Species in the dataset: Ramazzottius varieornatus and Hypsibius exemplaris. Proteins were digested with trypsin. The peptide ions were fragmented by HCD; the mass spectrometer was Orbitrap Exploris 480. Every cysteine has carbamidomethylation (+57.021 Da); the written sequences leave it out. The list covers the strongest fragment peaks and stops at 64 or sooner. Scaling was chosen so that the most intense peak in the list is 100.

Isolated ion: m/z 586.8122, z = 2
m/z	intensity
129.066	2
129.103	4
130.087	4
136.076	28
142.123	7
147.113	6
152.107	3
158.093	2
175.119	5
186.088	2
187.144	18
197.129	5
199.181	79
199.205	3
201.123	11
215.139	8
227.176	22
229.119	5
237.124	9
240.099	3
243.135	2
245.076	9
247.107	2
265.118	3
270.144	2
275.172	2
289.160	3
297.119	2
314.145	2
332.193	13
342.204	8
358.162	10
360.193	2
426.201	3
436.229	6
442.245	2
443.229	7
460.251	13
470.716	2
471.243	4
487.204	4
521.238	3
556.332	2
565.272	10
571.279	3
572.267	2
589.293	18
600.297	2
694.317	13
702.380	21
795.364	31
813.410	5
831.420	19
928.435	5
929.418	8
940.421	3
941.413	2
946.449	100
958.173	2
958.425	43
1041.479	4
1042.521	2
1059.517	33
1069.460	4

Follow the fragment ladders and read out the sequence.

Precursor neutral mass is 1171.610 Da (m/z 586.8122, charge state 2+).

The y-ion series, read from the C-terminus, with a start of 19.018 (water plus a proton):
y1 147.113: +128.095 = K
y2 275.172: +128.059 = Q
y3 332.193: +57.021 = G
y4 460.251: +128.058 = Q
y5 589.293: +129.042 = E
y6 702.380: +113.087 = L/I
y7 831.420: +129.040 = E
y8 946.449: +115.029 = D
Delta mass, final y ion to intact peptide (MH+): 226.17 = a gap consistent with L/I + L/I

b ions in order from the N-terminus, measured from a proton (1.007):
b2 227.176: +226.169 = a gap consistent with L/I + L/I
b3 342.204: +115.028 = D
b4 471.243: +129.039 = E

Result: <226.169>DELEQGQK, incomplete where a mass is shown. Mass does not tell L from I, so L stands for either.

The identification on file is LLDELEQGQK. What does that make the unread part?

Gap 226.169 -> LL (226.168)
Calculated mass 1171.608 Da; observed 1171.610 Da.

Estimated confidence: confident
Fragment ions:
y1 +K 147.113
y2 +Q 275.172
y3 +G 332.193
y4 +Q 460.251
y5 +E 589.293
y6 +L 702.380
y7 +E 831.420
y8 +D 946.449
b2 +LL 227.176
b3 +D 342.204
b4 +E 471.243
y1-H2O 129.103
y1-NH3 130.087
y4-NH3 443.229
y5-H2O 571.279
y5-NH3 572.267
y7-H2O 813.410
y8-H2O 928.435
y8-NH3 929.418
a2 199.181
QG-CO internal 158.093
QG internal 186.088
LD-CO internal 201.123
EL-CO internal 215.139
LD internal 229.119
EL internal 243.135
DE internal 245.076
QGQ internal 314.145
LDE internal 358.162
DELE internal 487.204